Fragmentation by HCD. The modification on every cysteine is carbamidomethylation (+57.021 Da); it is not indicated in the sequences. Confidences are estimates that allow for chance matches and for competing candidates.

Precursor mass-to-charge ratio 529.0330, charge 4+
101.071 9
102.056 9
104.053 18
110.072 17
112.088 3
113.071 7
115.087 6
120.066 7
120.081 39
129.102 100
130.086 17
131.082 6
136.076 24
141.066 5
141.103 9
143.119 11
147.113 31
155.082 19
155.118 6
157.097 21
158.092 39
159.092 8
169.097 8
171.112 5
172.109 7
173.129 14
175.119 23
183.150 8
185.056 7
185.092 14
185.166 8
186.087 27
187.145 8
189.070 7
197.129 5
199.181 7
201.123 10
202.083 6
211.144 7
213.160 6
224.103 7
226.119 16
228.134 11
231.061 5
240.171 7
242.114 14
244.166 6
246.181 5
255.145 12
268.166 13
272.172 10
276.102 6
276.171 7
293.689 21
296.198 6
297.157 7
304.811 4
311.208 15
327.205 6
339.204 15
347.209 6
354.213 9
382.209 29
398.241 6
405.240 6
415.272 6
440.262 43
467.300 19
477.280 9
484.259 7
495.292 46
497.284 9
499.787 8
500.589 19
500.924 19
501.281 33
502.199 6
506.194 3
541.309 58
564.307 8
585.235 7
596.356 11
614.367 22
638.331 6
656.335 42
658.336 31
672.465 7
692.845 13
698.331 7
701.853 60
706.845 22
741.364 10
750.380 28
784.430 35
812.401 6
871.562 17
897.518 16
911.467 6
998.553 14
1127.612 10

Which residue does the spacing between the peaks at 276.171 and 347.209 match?
The match is alanine (A): gap 71.038, residue mass 71.037.

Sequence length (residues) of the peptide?
Residue count: 20.

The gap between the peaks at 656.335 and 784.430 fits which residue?
The step is 128.095; lysine (K) has residue mass 128.095 and matches it.

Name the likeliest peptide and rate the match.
{"FKAPGIPSGMETLKDTPAPR": 0.99}

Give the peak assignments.
102.06 = imm(E), 104.05 = imm(M), 112.09 = imm(R-NH3), 120.08 = imm(F), 141.10 = internal AP-CO, 143.12 = internal GI-CO, 155.08 = internal PG, 157.10 = internal PS-CO, 158.09 = y1-NH3, 169.10 = internal AP, 171.11 = internal GI, 172.11 = y3^2, 175.12 = y1, 183.15 = internal IP-CO, 185.09 = internal PS, 189.07 = internal GM, 211.14 = internal IP, 224.10 = internal PSG-H2O, 226.12 = internal APG, 242.11 = internal PSG, 255.15 = y2-NH3, 268.17 = internal PGI, 272.17 = y2, 276.10 = internal SGM, 276.17 = b2, 339.20 = internal APGI, 347.21 = b3, 354.21 = internal KAPG, 440.26 = y4, 484.26 = b5-NH3, 499.79 = y9^2, 500.59 = y14^3, 500.92 = y14^3+i, 501.28 = b5, 502.20 = internal PSGME, 541.31 = y5, 564.31 = y10^2, 596.36 = b6-H2O, 614.37 = b6, 638.33 = y6-H2O, 656.34 = y6, 658.34 = y12^2, 692.85 = y13-H2O^2, 701.85 = y13^2, 750.38 = y14^2, 784.43 = y7, 897.52 = y8, 998.55 = y9, 1127.61 = y10

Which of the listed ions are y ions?
y1, y2, y3, y4, y5, y6, y7, y8, y9, y10, y12, y13 and y14.

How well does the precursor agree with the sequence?
Error in ppm: -0.4 (calculated m/z 529.0332).

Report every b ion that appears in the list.
b2, b3, b5 and b6.

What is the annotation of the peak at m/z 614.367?
The peak at m/z 614.367 belongs to b6, i.e. the first 6 residues (FKAPGI), charge 1+.